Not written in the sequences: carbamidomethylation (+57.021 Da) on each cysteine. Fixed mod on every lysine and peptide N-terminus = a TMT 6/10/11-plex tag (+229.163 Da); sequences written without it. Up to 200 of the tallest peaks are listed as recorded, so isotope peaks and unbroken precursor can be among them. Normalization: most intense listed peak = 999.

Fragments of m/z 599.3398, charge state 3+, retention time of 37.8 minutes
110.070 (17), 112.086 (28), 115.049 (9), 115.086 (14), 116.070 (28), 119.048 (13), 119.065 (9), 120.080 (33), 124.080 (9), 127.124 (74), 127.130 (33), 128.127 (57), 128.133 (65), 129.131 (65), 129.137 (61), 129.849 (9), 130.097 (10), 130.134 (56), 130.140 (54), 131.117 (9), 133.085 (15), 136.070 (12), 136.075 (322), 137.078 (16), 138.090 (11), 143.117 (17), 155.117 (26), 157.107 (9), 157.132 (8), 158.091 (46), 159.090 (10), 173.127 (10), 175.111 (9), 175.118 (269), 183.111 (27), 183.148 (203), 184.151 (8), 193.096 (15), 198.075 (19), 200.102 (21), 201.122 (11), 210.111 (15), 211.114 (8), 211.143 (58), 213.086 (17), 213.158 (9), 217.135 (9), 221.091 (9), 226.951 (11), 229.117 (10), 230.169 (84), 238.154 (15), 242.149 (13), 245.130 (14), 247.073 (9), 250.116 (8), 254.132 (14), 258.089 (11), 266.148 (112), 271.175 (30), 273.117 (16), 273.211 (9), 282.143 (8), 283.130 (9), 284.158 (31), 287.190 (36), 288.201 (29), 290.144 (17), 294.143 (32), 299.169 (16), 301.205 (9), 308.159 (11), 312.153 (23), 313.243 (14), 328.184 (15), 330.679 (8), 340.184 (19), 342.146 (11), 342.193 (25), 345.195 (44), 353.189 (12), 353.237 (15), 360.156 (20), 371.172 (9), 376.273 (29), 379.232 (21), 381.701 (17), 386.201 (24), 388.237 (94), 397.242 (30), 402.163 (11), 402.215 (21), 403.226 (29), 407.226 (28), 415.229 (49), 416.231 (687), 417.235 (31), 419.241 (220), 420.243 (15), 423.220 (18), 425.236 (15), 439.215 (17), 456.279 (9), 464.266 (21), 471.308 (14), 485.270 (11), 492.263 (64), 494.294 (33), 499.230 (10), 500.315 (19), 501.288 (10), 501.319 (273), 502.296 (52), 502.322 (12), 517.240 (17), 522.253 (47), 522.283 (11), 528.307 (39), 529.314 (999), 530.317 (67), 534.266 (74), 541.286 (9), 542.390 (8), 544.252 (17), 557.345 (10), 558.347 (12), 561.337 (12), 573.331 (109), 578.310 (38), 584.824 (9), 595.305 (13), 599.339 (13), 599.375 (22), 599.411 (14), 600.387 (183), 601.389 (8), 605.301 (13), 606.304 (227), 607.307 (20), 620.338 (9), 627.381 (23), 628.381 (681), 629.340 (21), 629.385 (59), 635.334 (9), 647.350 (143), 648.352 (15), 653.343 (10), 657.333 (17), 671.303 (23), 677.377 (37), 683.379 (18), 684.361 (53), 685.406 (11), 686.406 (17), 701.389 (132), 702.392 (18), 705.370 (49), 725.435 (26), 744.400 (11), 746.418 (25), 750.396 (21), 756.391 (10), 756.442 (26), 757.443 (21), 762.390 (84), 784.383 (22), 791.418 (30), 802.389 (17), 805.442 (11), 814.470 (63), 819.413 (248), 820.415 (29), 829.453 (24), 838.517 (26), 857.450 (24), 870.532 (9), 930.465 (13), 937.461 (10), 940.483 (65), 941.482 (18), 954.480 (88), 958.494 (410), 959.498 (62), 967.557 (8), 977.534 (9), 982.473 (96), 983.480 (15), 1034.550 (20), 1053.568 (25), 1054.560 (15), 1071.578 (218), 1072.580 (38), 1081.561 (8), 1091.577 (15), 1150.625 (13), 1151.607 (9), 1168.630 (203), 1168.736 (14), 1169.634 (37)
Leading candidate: GELVPLET(-h2o)VLDMLR
Conf.: fair
Runners-up: GELVPLE(-h2o)TVLDMLR - speculative
These differ only in where the modification sits.
Identified fragments (first sequence): 112.086 -> imm R-NH3, 127.124 -> reporter ion, 127.130 -> reporter ion, 128.127 -> reporter ion, 128.133 -> reporter ion, 129.131 -> reporter ion, 129.137 -> reporter ion, 130.134 -> reporter ion, 130.140 -> reporter ion, 155.117 -> int(T(-h2o)V-CO), 157.107 -> y1-H2O, 158.091 -> y1-NH3, 175.118 -> y1, 183.111 -> int(T(-h2o)V), 183.148 -> int(PL-CO), 184.151 -> int(PL-CO) 13C, 201.122 -> int(LD-CO), 211.143 -> int(PL), 213.086 -> int(ET(-h2o)), 213.158 -> int(LV), 217.135 -> int(ML-CO), 229.117 -> int(LD), 230.169 -> whole tag, 245.130 -> int(ML), 247.073 -> int(DM), 271.175 -> y2-NH3, 287.190 -> b1, 288.201 -> y2, 294.143 -> int(ET(-h2o)V-H2O), 312.153 -> int(ET(-h2o)V), 328.184 -> int(VLD), 340.184 -> int(PLE), 360.156 -> int(LDM), 388.237 -> a2, 402.215 -> y3-NH3, 415.229 -> y7^2, 416.231 -> b2, 417.235 -> b2 13C, 419.241 -> y3, 420.243 -> y3 13C, 423.220 -> int(PLET(-h2o)), 425.236 -> int(LET(-h2o)V), 501.319 -> a3, 502.322 -> a3 13C, 517.240 -> y4-NH3, 529.314 -> b3, 530.317 -> b3 13C, 534.266 -> y4, 584.824 -> y10^2, 599.339 -> prec^3, 600.387 -> a4, 601.389 -> a4 13C, 628.381 -> b4, 629.340 -> y5-H2O, 629.385 -> b4 13C, 647.350 -> y5, 648.352 -> y5 13C, 725.435 -> b5, 746.418 -> y6, 829.453 -> y7, 838.517 -> b6, 940.483 -> y8-H2O, 941.482 -> y8-H2O 13C, 958.494 -> y8, 959.498 -> y8 13C, 967.557 -> b7, 1053.568 -> y9-H2O, 1071.578 -> y9, 1072.580 -> y9 13C, 1150.625 -> y10-H2O, 1151.607 -> y10-NH3, 1168.630 -> y10, 1169.634 -> y10 13C

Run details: Cleavage enzyme: trypsin. Spectra were acquired by HCD fragmentation.